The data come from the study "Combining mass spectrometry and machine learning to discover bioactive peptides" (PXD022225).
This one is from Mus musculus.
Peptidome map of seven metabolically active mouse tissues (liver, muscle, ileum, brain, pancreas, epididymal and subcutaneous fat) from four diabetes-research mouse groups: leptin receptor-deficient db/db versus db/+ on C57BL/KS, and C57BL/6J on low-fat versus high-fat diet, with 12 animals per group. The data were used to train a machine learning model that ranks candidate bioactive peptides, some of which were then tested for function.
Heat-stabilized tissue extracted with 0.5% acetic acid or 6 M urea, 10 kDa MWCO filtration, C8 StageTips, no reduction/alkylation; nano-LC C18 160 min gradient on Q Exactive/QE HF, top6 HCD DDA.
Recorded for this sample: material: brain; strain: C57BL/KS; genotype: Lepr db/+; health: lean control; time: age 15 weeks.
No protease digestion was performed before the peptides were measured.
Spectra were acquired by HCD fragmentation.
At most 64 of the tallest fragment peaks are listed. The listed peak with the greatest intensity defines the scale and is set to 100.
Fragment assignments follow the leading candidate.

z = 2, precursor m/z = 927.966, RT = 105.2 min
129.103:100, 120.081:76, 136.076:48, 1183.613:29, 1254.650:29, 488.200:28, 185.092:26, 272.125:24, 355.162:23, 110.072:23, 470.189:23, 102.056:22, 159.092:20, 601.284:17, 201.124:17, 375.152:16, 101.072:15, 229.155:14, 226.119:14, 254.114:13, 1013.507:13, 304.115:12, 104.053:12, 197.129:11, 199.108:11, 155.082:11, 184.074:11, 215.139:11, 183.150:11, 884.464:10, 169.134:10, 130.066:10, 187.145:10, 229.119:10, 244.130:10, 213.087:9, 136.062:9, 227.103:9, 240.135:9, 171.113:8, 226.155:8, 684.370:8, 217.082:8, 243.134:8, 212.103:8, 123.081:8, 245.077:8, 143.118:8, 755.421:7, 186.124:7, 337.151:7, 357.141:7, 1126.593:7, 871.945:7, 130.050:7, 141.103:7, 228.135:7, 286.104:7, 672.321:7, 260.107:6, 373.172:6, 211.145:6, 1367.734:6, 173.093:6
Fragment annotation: 755.421: y6, 884.464: y7, 1013.507: y8, 1126.593: y9, 1183.613: y10, 1254.650: y11, 1367.734: y12, 684.370: y12^2, 185.092: b2, 272.125: b3, 373.172: b4, 488.200: b5, 601.284: b6, 672.321: b7, 254.114: b3-18, 355.162: b4-18, 470.189: b5-18, 244.130: a3, 286.104: int STD-18, 304.115: int STD, 375.152: int ASTD, 102.056: imm(E), 120.081: imm(F)
Match: [+42.0106]-AASTDIAGLEESFRKFA
Chance of being right: 99%
Modifications: acetylation on the N-terminus
Chemical formula: C82H127N21O28
Calculated mass: 1853.9159 Da
Bonds covered: 10 of 16
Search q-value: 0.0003
Protein match: Tubulin polymerization-promoting protein family member 3 (Tppp3, Q9CRB6)
Protein positions: 2-18
Neutral mass: 1853.917 Da